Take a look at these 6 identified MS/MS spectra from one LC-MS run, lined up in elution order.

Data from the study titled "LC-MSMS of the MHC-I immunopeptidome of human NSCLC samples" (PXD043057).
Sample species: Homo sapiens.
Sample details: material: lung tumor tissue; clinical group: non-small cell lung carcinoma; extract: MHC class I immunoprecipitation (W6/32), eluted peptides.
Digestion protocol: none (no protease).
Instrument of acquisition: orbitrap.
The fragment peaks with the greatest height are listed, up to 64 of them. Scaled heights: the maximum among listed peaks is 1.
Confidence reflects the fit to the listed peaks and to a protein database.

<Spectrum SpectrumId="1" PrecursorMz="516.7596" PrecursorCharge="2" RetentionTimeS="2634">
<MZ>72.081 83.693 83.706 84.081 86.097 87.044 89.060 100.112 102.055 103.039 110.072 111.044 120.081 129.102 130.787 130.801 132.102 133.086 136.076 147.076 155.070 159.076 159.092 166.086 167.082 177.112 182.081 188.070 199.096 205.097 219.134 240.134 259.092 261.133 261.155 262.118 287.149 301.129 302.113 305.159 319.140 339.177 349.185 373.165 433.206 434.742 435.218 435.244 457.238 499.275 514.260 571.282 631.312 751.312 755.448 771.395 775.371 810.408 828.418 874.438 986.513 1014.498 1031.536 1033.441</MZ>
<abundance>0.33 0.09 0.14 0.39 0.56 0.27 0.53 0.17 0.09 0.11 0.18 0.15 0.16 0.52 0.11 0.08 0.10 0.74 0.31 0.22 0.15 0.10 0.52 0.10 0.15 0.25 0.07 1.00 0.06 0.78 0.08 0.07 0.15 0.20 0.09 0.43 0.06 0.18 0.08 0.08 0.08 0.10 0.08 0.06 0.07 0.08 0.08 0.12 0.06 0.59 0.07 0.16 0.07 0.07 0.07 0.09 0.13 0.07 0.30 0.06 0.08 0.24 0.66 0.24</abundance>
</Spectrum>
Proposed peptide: GTVKAEAGGGW (firm, 99%)
Theoretical neutral mass: 1031.5036 Da
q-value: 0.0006
What each peak is:
m/z 205.097: y1
m/z 262.118: y2
m/z 319.140: y3
m/z 775.371: y8
m/z 874.438: y9
m/z 159.076: b2
m/z 771.395: b9
m/z 828.418: b10
m/z 301.129: y3-18
m/z 240.134: b3-18
m/z 810.408: b10-18
m/z 72.081: imm V
m/z 84.081: imm K-17
m/z 102.055: imm E
m/z 159.092: imm W

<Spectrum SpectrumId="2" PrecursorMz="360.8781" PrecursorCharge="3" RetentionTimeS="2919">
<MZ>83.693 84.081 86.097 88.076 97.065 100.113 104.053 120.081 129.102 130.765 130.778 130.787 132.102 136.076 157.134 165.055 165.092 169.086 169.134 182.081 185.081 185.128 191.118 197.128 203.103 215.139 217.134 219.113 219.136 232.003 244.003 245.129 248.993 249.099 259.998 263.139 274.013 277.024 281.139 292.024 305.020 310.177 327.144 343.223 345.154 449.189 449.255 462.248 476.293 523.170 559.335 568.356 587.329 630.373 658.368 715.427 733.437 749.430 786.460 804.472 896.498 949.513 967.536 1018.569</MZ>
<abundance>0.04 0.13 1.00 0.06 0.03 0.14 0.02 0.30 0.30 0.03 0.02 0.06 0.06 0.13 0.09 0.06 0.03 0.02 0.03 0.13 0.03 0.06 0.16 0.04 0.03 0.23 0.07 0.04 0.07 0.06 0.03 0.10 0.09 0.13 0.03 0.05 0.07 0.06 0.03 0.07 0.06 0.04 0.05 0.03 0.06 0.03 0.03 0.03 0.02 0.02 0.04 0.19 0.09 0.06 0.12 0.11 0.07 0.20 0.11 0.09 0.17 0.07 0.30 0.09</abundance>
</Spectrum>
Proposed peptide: IAFSRPVKY (firm, 99%)
Theoretical neutral mass: 1079.6128 Da
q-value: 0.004
What each peak is:
m/z 182.081: y1
m/z 310.177: y2
m/z 749.430: y6
m/z 896.498: y7
m/z 967.536: y8
m/z 185.128: b2
m/z 157.134: a2
m/z 169.134: int. PV-28
m/z 191.118: int. AF-28
m/z 197.128: int. PV
m/z 219.113: int. AF
m/z 462.248: int. AFSR
m/z 84.081: imm K-17
m/z 86.097: imm L/I
m/z 120.081: imm F
m/z 136.076: imm Y

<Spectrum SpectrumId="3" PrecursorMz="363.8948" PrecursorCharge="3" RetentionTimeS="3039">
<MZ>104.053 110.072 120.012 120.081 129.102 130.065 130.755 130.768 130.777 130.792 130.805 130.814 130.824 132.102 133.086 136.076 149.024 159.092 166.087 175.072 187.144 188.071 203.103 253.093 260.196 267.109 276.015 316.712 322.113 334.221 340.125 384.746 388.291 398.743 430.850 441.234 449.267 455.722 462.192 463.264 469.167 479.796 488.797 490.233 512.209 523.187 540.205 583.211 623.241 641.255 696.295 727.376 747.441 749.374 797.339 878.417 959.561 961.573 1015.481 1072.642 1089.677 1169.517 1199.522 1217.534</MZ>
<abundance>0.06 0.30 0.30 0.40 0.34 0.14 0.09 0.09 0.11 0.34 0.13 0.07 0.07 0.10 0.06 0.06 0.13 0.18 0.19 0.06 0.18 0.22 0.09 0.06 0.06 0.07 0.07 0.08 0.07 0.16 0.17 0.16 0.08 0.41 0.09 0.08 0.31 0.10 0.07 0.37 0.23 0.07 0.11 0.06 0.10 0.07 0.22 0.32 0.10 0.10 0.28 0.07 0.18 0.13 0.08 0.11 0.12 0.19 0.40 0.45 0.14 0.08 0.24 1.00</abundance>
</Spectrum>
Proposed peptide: KTLDMIKKI (good, 90%)
Theoretical neutral mass: 1088.6628 Da
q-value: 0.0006
What each peak is:
m/z 132.102: y1
m/z 260.196: y2
m/z 388.291: y3
m/z 316.712: y5^2
m/z 747.441: y6
m/z 961.573: y8
m/z 441.234: b4-17
m/z 104.053: imm M

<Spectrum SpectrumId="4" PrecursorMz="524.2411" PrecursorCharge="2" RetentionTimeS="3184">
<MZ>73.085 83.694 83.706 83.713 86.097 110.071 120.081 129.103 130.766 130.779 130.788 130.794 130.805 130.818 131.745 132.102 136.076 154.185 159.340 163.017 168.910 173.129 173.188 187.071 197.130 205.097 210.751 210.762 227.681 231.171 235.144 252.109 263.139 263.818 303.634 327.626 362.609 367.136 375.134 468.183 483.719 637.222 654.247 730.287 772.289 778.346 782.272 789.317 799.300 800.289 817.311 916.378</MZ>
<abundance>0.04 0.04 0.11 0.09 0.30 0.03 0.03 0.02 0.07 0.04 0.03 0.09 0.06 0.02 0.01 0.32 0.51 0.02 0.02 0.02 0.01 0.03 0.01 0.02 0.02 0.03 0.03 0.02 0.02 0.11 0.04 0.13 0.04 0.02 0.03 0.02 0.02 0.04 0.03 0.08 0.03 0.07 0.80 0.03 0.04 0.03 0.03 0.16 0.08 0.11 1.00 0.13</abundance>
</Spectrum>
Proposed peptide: NHDTGEYVL (firm, 99%)
Theoretical neutral mass: 1046.4669 Da
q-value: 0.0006
What each peak is:
m/z 132.102: y1
m/z 231.171: y2
m/z 252.109: b2
m/z 367.136: b3
m/z 468.183: b4
m/z 654.247: b6
m/z 327.626: b6^2
m/z 817.311: b7
m/z 916.378: b8
m/z 637.222: b6-17
m/z 799.300: b7-18
m/z 800.289: b7-17
m/z 789.317: a7
m/z 187.071: int. GE
m/z 235.144: int. YV-28
m/z 263.139: int. YV
m/z 86.097: imm L/I
m/z 110.071: imm H
m/z 136.076: imm Y

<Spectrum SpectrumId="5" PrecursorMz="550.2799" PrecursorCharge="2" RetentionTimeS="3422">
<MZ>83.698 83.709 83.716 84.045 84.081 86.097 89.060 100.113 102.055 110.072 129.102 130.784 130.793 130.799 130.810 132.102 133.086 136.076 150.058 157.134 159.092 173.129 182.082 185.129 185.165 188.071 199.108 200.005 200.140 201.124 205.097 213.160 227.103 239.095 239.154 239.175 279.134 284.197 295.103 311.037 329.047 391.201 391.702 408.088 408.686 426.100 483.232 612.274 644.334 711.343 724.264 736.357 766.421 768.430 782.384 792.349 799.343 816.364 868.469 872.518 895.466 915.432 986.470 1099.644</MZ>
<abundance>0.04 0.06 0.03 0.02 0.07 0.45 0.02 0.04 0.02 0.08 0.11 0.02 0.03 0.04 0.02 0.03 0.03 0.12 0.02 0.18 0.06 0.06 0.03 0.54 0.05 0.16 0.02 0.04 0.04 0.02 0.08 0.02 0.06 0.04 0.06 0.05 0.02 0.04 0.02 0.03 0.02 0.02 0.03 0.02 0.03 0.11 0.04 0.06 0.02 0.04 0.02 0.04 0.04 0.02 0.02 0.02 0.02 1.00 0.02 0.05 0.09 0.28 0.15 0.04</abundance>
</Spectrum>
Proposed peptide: IAVPRNDEW (firm, 99%)
Theoretical neutral mass: 1098.5458 Da
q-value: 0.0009
What each peak is:
m/z 205.097: y1
m/z 816.364: y6
m/z 408.686: y6^2
m/z 915.432: y7
m/z 986.470: y8
m/z 185.129: b2
m/z 284.197: b3
m/z 766.421: b7
m/z 895.466: b8
m/z 799.343: y6-17
m/z 157.134: a2
m/z 483.232: int. PRND
m/z 612.274: int. PRNDE
m/z 84.045: imm E-18
m/z 86.097: imm L/I
m/z 102.055: imm E
m/z 159.092: imm W

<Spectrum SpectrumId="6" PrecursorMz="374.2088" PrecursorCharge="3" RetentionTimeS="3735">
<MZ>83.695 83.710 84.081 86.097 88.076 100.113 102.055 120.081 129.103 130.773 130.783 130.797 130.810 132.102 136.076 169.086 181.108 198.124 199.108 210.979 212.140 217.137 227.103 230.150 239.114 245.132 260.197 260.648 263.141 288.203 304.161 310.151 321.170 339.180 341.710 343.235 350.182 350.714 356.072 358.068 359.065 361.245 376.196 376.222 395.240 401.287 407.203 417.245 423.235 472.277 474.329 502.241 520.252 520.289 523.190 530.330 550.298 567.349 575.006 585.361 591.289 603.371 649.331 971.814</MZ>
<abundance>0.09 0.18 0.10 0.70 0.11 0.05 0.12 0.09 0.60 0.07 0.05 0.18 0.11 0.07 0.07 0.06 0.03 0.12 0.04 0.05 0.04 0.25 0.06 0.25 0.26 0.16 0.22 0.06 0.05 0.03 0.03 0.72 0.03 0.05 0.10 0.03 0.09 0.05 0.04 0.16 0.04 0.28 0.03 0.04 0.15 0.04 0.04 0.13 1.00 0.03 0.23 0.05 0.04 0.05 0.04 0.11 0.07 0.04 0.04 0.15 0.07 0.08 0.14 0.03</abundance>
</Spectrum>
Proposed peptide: THALPESPRL (firm, 99%)
Theoretical neutral mass: 1119.6037 Da
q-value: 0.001
What each peak is:
m/z 132.102: y1
m/z 288.203: y2
m/z 239.114: b2
m/z 310.151: b3
m/z 423.235: b4
m/z 520.289: b5
m/z 260.648: b5^2
m/z 649.331: b6
m/z 395.240: a4
m/z 86.097: imm L/I
m/z 102.055: imm E